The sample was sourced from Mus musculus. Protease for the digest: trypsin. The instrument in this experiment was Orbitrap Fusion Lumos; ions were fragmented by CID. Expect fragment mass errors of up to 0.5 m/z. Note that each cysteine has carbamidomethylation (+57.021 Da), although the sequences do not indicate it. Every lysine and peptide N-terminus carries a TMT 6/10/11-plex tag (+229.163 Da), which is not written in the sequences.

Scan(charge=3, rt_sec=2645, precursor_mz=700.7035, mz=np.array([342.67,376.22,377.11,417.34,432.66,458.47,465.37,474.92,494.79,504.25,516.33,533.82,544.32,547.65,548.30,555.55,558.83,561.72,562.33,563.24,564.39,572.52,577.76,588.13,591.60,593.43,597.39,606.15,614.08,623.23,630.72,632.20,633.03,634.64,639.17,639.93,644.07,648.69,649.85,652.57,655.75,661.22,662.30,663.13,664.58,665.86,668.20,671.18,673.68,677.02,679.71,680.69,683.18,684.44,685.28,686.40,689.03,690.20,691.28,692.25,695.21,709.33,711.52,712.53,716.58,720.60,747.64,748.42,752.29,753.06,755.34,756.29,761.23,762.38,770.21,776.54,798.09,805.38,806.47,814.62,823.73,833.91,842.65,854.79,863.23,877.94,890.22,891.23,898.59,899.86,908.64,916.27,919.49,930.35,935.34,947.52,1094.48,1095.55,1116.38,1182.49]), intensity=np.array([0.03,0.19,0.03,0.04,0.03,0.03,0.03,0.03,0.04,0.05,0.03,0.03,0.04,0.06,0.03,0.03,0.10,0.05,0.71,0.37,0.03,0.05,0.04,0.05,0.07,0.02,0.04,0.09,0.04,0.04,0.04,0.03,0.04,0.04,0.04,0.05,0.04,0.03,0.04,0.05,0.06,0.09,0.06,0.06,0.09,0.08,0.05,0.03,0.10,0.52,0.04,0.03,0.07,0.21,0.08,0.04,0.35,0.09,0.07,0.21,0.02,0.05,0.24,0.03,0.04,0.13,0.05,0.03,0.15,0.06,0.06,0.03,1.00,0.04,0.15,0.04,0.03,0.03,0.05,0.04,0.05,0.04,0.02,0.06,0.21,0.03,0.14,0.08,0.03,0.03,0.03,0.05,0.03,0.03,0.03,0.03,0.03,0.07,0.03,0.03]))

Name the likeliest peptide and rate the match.
ATNGM[+15.9949]GIGFSNGSVWK
How sure: 99%
Other contenders: -

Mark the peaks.
761.23: b14-H2O^2+, 562.33: y2, 677.02: b12^2+, 711.52: b13-H2O^2+, 863.23: b15^2+, 692.25: a5, 376.22: y1, 770.21: b14^2+, 890.22: b7, 720.60: b13^2+, 606.15: y9^2+, 661.22: y3, 891.23: b7 isotope, 377.11: y1 isotope, 805.38: y5, 947.52: b8, 516.33: b3, 919.49: y6, 1094.48: b9

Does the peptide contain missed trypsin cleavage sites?
No.

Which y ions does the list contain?
y1, y2, y3, y5, y6 and y9.

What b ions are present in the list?
b3, b7, b8, b9, b12, b13, b14 and b15.